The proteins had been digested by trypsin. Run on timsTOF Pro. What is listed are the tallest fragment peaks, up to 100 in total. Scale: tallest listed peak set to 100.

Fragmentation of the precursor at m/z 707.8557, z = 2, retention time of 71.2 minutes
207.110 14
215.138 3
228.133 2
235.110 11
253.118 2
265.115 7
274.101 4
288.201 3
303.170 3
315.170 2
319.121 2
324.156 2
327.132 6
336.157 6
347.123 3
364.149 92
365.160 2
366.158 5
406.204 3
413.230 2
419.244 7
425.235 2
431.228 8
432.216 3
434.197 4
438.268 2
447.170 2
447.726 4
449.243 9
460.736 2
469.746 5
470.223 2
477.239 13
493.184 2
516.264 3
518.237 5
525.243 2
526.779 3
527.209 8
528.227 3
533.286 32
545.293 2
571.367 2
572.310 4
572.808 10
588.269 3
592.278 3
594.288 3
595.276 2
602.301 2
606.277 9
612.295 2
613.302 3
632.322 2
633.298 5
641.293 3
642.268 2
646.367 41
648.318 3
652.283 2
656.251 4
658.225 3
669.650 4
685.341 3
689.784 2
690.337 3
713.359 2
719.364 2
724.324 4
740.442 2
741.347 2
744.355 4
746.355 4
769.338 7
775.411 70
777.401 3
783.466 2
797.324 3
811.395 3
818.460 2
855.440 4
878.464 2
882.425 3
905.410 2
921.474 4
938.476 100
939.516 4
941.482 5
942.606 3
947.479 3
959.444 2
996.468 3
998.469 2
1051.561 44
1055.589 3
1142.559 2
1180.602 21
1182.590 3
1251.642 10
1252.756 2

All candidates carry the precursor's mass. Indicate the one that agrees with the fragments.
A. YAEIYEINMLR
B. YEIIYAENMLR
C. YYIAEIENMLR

YAEIYEINMLR, listed as A. The counts of b and y ions that match are 16 for A, 7 for B and 8 for C.

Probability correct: 0.99
Peak assignments: 207.110 -> a2 | 228.133 -> int(IN) | 235.110 -> b2 | 288.201 -> y2 | 315.170 -> y5-NH3^2 | 336.157 -> a3 | 364.149 -> b3 | 419.244 -> y3 | 449.243 -> a4 | 460.736 -> y7-H2O^2 | 469.746 -> y7^2 | 477.239 -> b4 | 516.264 -> y4-NH3 | 533.286 -> y4 | 646.367 -> y5 | 741.347 -> a6 | 769.338 -> b6 | 775.411 -> y6 | 882.425 -> b7 | 938.476 -> y7 | 996.468 -> b8 | 1051.561 -> y8 | 1180.602 -> y9 | 1251.642 -> y10